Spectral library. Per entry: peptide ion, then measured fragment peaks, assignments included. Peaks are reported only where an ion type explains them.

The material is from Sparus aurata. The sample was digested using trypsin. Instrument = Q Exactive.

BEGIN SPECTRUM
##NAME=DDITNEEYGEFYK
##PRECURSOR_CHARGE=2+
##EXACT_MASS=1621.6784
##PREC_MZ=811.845
|| mass/charge || rel. int. || Annotation ||
|| 120.08 || 100 || immonium F ||
|| 129.10 || 96 || y1-H2O ||
|| 130.09 || 45 || y1-NH3 ||
|| 136.07 || 57 || immonium Y ||
|| 147.11 || 84 || y1 ||
|| 203.07 || 25 || a2 ||
|| 231.06 || 75 || b2 ||
|| 310.17 || 51 || y2 ||
|| 316.15 || 25 || a3 ||
|| 344.14 || 35 || b3 ||
|| 345.14 || 28 || int(TNE) ||
|| 427.18 || 32 || b4-H2O ||
|| 445.19 || 32 || b4 ||
|| 457.24 || 65 || y3 ||
|| 643.30 || 76 || y5 ||
|| 806.37 || 75 || y6 ||
|| 935.41 || 65 || y7 ||
|| 1064.44 || 45 || y8 ||
|| 1178.49 || 69 || y9 ||
|| 1279.54 || 84 || y10 ||
END SPECTRUM
P(correct): 0.99

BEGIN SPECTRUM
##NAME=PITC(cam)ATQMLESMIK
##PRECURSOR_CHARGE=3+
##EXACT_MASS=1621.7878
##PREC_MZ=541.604
|| mass/charge || rel. int. || Annotation ||
|| 129.10 || 64 || y1-H2O ||
|| 130.09 || 55 || y1-NH3 ||
|| 147.11 || 100 || y1 ||
|| 183.15 || 60 || a2 ||
|| 187.14 || 23 || int(IT-CO) ||
|| 211.14 || 34 || b2 ||
|| 215.14 || 25 || int(IT) ||
|| 217.14 || 30 || int(ML-CO) ||
|| 219.08 || 23 || int(SM) ||
|| 243.13 || 23 || int(LE) ||
|| 245.13 || 18 || int(ML) ||
|| 260.20 || 64 || y2 ||
|| 262.08 || 28 || int(TC(cam)) ||
|| 294.18 || 15 || b3-H2O ||
|| 312.15 || 13 || int(LES-H2O) ||
|| 312.19 || 30 || b3 ||
|| 330.11 || 21 || int(ESM-H2O) ||
|| 330.16 || 23 || int(LES) ||
|| 332.16 || 27 || int(SMI) ||
|| 333.12 || 22 || int(TC(cam)A) ||
|| 348.12 || 23 || int(ESM) ||
|| 391.24 || 29 || y3 ||
|| 461.21 || 19 || int(MLES) ||
|| 472.22 || 62 || b4 ||
|| 478.27 || 64 || y4 ||
|| 543.26 || 45 || b5 ||
|| 589.30 || 16 || y5-H2O ||
|| 607.31 || 90 || y5 ||
|| 626.29 || 45 || b6-H2O ||
|| 644.31 || 19 || b6 ||
|| 720.39 || 99 || y6 ||
|| 754.35 || 18 || b7-H2O ||
|| 772.36 || 31 || b7 ||
|| 851.43 || 71 || y7 ||
|| 962.46 || 25 || y8-NH3 ||
END SPECTRUM
P(correct): 0.99